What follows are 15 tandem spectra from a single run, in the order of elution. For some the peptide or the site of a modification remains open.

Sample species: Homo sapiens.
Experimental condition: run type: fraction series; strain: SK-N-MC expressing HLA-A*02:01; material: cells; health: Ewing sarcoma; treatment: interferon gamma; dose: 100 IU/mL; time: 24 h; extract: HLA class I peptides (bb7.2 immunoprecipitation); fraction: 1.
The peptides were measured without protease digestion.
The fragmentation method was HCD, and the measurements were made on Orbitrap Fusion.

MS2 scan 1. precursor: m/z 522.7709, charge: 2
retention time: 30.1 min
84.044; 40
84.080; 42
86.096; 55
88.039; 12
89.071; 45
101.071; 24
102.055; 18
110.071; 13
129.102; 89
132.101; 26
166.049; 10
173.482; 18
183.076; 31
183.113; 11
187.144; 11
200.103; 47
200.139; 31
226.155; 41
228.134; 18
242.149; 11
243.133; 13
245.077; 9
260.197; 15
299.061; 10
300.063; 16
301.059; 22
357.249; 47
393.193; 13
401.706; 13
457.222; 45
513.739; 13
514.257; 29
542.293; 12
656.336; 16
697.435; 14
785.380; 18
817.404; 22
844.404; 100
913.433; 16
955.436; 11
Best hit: NLKGENEQL
Posterior probability: 0.90
Next best: -
Elemental formula: C43H73N13O17 | Organism: Homo sapiens
What each peak is:
86.096  immonium L/I
457.222  b8²⁺
84.080  immonium K-NH3
84.044  immonium E-H2O
200.139  a2
514.257  precursor-NH3²⁺
132.101  y1
101.071  immonium Q
817.404  y7
785.380  b7
228.134  b2
102.055  immonium E
656.336  b6
913.433  b8
243.133  y2-NH3
393.193  b7²⁺
542.293  b5
242.149  y2-H2O

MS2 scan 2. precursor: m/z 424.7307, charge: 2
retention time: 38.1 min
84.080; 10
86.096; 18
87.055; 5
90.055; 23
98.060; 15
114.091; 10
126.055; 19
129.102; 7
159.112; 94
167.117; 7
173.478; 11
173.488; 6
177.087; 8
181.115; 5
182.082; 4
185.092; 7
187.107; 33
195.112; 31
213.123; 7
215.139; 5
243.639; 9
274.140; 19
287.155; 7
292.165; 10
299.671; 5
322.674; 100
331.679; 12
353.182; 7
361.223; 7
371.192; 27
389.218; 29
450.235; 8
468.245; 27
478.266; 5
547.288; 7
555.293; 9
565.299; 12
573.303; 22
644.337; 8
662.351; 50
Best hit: SVPPPPPSA
Posterior probability: 0.99
Next best: -
Elemental formula: C39H61N9O12 | Organism: Homo sapiens
What each peak is:
159.112  a2
662.351  y7
187.107  b2
195.112  PP internal
389.218  PPPP internal
468.245  y5
371.192  y4
90.055  y1
573.303  PPPPPS internal
274.140  y3
565.299  y6
292.165  PPP internal
644.337  y7-H2O
450.235  y5-H2O
177.087  y2
547.288  y6-H2O
185.092  PS internal
353.182  y4-H2O
167.117  PP-CO internal
478.266  b5

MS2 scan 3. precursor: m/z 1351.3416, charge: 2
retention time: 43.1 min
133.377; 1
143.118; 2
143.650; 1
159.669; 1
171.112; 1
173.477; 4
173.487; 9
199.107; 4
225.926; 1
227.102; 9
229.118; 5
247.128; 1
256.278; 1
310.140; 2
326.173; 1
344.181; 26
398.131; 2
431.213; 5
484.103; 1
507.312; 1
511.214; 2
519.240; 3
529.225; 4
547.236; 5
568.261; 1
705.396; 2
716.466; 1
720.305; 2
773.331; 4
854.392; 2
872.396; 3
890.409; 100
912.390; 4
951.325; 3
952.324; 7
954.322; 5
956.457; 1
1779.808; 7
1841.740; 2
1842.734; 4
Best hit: none found

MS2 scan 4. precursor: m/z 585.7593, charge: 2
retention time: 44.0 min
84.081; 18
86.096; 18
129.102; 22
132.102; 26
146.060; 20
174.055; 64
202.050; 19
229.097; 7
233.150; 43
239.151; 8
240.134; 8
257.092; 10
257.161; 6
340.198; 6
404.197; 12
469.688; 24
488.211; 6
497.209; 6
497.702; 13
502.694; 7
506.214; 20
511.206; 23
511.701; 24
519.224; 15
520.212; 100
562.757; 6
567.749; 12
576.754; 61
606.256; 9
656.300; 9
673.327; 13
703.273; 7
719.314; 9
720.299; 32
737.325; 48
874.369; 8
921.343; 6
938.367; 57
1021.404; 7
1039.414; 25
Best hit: none found

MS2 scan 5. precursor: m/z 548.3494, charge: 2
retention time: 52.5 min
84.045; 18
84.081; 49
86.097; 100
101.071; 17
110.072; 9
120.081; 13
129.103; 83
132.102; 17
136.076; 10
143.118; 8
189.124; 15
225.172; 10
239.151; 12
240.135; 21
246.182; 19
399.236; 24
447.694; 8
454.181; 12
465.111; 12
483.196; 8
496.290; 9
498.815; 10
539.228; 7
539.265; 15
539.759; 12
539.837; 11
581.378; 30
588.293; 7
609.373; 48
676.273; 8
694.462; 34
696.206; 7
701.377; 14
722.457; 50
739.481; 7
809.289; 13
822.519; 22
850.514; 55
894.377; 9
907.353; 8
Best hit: RLEPLLQKV
Posterior probability: 0.90
Next best: -
Elemental formula: C50H90N14O13 | Organism: Homo sapiens
What each peak is:
86.097  immonium L/I
850.514  b7
722.457  b6
84.081  immonium K-NH3
609.373  b5
694.462  a6
581.378  a5
399.236  b3
822.519  a7
240.135  b4-NH3²⁺
246.182  y2
84.045  immonium E-H2O
101.071  immonium Q
539.837  precursor-NH3²⁺
496.290  b4

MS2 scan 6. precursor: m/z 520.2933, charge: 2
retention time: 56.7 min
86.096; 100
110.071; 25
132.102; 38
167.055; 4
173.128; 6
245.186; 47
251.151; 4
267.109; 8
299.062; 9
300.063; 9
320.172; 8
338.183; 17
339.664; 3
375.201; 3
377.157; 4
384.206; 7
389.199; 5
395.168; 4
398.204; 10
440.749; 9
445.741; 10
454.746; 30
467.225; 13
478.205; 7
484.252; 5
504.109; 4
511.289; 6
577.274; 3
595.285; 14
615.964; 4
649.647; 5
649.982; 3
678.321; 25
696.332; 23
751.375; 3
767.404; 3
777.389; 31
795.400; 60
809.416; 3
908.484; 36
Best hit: SLHEQTVLL
Posterior probability: 0.90
Next best: -
Elemental formula: C46H78N12O15
What each peak is:
86.096  immonium L/I
795.400  b7
245.186  y2
132.102  y1
908.484  b8
777.389  b7-H2O
454.746  b8²⁺
110.071  immonium H
678.321  b6-H2O
696.332  b6
338.183  b3
595.285  b5
467.225  b4
398.204  b7²⁺
445.741  b8-H2O²⁺
267.109  HE internal
320.172  b3-H2O
173.128  a2
511.289  precursor-H2O²⁺
389.199  b7-H2O²⁺
377.157  HEQ-H2O internal
251.151  LH internal
395.168  HEQ internal
767.404  a7
577.274  b5-H2O
339.664  b6-H2O²⁺

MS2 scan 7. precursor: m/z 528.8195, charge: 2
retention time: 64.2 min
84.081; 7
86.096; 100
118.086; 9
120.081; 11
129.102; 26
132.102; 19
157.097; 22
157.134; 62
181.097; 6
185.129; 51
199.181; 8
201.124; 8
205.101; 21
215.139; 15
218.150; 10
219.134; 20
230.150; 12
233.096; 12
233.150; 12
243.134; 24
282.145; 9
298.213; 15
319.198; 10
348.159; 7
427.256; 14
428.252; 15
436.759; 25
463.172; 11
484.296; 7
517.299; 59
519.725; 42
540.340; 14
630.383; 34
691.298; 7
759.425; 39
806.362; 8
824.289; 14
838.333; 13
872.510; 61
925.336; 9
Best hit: ALLELPTTKA
Posterior probability: 0.99
Next best: -
Elemental formula: C48H85N11O15 | Organism: Homo sapiens
What each peak is:
86.096  immonium L/I
157.134  a2
872.510  y8
517.299  y5
185.129  b2
759.425  y7
630.383  y6
436.759  y8²⁺
243.134  LE internal
428.252  PTTK internal
298.213  b3
215.139  LE-CO internal
540.340  b5
427.256  b4
230.150  TK internal
218.150  y2
319.198  y3
201.124  y2-NH3
484.296  b9²⁺
84.081  immonium K-NH3

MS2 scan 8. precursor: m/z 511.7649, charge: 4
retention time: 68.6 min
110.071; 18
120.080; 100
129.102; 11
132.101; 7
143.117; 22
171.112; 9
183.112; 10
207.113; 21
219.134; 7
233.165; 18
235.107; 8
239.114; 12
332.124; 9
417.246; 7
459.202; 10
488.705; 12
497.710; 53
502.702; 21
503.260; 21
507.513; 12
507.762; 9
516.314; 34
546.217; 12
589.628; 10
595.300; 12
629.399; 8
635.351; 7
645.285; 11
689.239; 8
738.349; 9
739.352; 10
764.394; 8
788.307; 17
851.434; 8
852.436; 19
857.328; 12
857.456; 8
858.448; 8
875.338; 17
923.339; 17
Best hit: no reliable match

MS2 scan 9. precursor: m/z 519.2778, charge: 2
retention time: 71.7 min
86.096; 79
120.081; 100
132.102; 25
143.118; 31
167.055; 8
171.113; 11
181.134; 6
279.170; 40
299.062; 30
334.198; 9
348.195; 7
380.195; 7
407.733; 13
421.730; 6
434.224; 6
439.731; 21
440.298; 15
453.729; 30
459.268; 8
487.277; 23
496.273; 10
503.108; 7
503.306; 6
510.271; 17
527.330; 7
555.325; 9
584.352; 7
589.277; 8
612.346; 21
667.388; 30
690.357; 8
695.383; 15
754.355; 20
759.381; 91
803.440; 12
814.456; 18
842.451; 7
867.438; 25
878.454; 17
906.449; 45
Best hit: LGLRDGYMI
Posterior probability: 0.40
Next best: LLGRDGYMI 0.35; GIDRVAM(ox)FL 0.15
What each peak is (first sequence):
86.096  immonium L/I
906.449  b8
143.118  a2
453.729  b8²⁺
867.438  y7
132.102  y1
612.346  b6
754.355  y6
878.454  a8
510.271  precursor-H2O²⁺
440.298  b4
171.113  b2
555.325  b5
584.352  a6
527.330  a5
434.224  y7²⁺

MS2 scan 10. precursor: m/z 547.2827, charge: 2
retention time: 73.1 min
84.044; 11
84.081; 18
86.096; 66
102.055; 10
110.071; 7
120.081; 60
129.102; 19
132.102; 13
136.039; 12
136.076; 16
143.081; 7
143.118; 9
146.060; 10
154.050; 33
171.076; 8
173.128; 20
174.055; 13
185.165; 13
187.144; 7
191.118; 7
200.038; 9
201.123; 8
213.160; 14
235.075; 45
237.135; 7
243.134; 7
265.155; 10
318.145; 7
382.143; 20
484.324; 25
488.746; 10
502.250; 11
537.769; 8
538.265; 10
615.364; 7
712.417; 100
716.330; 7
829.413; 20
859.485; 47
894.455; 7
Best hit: SM(ox)FPMPRVI
Posterior probability: 0.90
Next best: -
Elemental formula: C49H80N12O12S2
What each peak is:
712.417  y6
86.096  immonium L/I
120.081  immonium F
859.485  y7
235.075  b2
484.324  y4
382.143  b3
213.160  y2-H2O
132.102  y1
171.076  b2-CH4SO
318.145  b3-CH4SO
615.364  y5

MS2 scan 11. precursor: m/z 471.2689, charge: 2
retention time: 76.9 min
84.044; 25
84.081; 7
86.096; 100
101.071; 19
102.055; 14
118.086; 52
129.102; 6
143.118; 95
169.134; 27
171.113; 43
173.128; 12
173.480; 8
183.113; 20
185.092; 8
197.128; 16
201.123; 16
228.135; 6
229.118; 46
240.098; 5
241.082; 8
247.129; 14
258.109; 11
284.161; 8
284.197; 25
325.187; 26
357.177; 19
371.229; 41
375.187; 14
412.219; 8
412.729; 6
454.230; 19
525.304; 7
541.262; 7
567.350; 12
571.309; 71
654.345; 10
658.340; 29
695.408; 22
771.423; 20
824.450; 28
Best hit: GILSPVQEV
Posterior probability: 0.95
Next best: -
Elemental formula: C42H72N10O14 | Organism: Homo sapiens
What each peak is:
86.096  immonium L/I
143.118  a2
571.309  y5
118.086  y1
229.118  y2-H2O
171.113  b2
371.229  b4
658.340  y6
824.450  b8
169.134  PV-CO internal
325.187  PVQ internal
84.044  immonium E-H2O
284.197  b3
695.408  b7
183.113  LS-H2O internal
771.423  y7
101.071  immonium Q
357.177  y3-H2O
454.230  PVQE internal
201.123  LS internal
197.128  PV internal
375.187  y3
102.055  immonium E
247.129  y2
567.350  b6
173.128  LS-CO internal
258.109  QE internal
412.219  SPVQ internal
185.092  SP internal
284.161  SPV internal
228.135  VQ internal
240.098  QE-H2O internal

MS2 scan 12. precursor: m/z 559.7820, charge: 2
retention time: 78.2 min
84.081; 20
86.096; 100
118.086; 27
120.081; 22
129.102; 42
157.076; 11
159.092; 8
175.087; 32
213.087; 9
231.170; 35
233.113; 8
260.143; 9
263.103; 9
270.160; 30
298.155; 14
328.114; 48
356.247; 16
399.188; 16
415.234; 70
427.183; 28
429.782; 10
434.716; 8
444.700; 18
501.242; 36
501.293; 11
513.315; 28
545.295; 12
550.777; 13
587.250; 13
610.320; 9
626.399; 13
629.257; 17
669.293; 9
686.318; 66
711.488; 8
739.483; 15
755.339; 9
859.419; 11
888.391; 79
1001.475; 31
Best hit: no peptide assigned

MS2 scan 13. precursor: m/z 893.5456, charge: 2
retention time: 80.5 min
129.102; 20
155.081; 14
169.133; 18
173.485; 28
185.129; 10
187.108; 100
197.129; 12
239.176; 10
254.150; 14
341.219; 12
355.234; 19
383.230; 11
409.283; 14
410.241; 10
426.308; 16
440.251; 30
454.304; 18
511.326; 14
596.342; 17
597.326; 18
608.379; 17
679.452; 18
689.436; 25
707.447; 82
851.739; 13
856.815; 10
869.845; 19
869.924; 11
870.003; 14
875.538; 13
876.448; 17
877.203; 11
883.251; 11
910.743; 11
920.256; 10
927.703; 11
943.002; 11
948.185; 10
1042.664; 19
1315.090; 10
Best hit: not identified

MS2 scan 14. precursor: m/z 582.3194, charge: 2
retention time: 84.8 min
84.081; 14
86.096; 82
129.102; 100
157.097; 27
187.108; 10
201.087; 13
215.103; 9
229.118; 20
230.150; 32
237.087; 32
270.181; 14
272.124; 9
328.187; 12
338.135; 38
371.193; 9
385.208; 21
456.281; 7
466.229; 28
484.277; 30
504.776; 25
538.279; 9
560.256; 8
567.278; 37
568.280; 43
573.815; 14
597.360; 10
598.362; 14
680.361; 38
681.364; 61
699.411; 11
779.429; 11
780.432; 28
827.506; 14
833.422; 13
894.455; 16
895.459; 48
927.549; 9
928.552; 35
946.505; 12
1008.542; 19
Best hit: unidentified

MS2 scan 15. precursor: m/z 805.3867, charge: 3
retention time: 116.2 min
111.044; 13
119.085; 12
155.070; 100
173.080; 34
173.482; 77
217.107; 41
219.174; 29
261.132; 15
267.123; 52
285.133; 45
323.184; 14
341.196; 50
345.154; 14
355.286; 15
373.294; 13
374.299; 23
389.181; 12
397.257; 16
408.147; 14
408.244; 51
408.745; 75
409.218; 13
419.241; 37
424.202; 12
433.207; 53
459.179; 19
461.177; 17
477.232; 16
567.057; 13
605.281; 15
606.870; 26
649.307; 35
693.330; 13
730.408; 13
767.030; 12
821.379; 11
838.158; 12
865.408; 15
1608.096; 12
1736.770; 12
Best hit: unidentified